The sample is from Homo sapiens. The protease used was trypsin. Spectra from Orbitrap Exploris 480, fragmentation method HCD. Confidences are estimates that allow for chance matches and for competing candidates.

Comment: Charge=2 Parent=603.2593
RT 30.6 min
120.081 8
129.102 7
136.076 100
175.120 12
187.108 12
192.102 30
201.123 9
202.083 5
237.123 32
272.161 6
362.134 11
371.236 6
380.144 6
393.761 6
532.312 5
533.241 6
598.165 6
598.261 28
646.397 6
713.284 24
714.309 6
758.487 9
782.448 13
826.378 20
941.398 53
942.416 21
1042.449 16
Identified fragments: immonium Y = 136.076 | y7 = 941.398 | a2 = 237.123 | y4 = 598.261 | y5 = 713.284 | y6 = 826.378 | y8 = 1042.449 | y1 = 175.120 | b3-H2O = 362.134 | b3 = 380.144
Candidates, best first:
- YTDIDYMER	99%
Calculated mass: 1204.5070 Da | Precursor mass error: -2.5 ppm | Intensity explained: 65% | Bonds covered: 6 of 8 | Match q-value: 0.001 | Species: Homo sapiens | Termini: one end was not made by the enzyme | Order taken from the database: Y6-E8